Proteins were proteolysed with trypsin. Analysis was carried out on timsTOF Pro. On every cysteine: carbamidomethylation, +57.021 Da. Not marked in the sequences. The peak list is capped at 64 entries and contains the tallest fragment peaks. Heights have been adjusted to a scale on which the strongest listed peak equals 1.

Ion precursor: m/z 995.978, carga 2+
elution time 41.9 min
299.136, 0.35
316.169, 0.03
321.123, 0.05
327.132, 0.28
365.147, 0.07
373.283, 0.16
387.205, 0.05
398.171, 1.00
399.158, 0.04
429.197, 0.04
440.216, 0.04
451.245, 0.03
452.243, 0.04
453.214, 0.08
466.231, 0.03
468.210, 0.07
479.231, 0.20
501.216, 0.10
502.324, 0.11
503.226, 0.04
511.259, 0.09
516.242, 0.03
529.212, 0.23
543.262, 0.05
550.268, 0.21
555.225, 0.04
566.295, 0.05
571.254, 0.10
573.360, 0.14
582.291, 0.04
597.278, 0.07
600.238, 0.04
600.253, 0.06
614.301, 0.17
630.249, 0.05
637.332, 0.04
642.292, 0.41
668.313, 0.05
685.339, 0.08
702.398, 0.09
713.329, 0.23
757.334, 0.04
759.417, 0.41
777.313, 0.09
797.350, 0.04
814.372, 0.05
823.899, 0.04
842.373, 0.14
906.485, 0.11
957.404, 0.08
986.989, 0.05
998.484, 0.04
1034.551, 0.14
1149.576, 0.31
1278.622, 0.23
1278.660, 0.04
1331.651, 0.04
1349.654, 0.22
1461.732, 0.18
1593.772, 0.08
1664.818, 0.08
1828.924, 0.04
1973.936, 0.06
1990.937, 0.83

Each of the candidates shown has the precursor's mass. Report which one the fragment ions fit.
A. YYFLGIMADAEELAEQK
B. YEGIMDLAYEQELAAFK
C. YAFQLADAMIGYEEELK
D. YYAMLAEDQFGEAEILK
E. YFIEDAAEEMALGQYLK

(D)

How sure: 0.99
Annotated peaks: 398.171 b3; 1990.937 prec; 759.417 y7; 642.292 b5; 299.136 a2; 1149.576 y10; 327.132 b2; 1278.622 y11; 713.329 b6; 529.212 b4; 1349.654 y12; 479.231 int YAML; 614.301 a5; 373.283 y3; 842.373 b7; 573.360 y5; 1034.551 y9; 906.485 y8; 502.324 y4; 501.216 a4; 702.398 y6; 1664.818 y15; 685.339 a6; 957.404 b8; 1593.772 y14; 566.295 y10-H2O++; 986.989 prec-H2O++; 387.205 int AMLA; 823.899 y15-H2O++; 1331.651 y12-H2O; 429.197 int LAED; 316.169 int AML